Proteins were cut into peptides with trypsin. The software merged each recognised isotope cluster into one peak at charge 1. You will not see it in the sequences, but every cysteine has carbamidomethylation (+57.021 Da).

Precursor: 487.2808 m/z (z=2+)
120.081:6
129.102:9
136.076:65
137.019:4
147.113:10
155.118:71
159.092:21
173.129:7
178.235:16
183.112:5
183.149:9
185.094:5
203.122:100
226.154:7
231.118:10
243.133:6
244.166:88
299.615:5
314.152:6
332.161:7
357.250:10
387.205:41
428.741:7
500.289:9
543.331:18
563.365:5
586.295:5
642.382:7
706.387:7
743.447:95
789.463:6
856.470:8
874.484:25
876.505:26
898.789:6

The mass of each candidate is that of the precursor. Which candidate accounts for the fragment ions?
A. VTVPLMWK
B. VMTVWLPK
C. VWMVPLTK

Answer: B
Match counts for b and y ions: 2 for A, 8 for B and 2 for C.

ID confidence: 99%
Labelled peaks:
y1 +K: 147.11
y2 +P: 244.17
y3 +L: 357.25
y4 +W: 543.33
y6 +TV: 743.45
y7 +M: 874.48
b2 +VM: 231.12
b3 +T: 332.16
y1-H2O: 129.10
y2-H2O: 226.15
y7-H2O: 856.47
y7-H2O++: 428.74
b3-H2O: 314.15
a2: 203.12
int. TVW: 387.21
int. TVWL: 500.29
W immonium: 159.09